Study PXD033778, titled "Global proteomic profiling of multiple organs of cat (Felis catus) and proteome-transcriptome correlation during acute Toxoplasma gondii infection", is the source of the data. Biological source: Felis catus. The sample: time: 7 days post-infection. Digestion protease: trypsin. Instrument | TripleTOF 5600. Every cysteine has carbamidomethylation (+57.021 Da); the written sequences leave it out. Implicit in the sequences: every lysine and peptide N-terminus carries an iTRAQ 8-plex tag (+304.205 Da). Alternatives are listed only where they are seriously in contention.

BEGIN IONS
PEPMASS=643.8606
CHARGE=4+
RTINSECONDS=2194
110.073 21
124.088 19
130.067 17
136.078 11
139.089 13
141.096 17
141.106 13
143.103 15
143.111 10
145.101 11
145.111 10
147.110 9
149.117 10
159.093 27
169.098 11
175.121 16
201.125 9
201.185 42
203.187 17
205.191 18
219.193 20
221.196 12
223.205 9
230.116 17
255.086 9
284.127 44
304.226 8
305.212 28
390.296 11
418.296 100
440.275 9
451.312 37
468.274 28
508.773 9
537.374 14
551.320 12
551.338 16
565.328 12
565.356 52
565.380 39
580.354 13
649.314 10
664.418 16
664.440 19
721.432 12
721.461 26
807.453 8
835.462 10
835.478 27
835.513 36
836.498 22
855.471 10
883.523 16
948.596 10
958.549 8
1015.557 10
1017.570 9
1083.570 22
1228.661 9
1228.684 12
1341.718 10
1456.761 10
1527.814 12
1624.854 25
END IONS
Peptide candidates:
1. LFVGNLPADITEDEFKR | 0.99
Monoisotopic mass: 2571.4158 Da
Precursor mass error: -1.0 ppm
Bonds covered: 12 of 16
Source protein: RRM domain-containing protein (SFPQ, A0ABI7ZG06)
Location: 293-309
Measured neutral mass: 2571.413 Da
Annotation:
m/z 175.121: y_1+
m/z 284.127: int. PAD
m/z 390.296: a_1+
m/z 418.296: b_1+
m/z 537.374: a_2+
m/z 565.356: b_2+
m/z 664.440: b_3+
m/z 721.461: b_4+
m/z 835.513: b_5+
m/z 883.523: y_4+
m/z 948.596: b_6+
m/z 1228.661: y_7+
m/z 1341.718: y_8+
m/z 1456.761: y_9+
m/z 1527.814: y_10+
m/z 1624.854: y_11+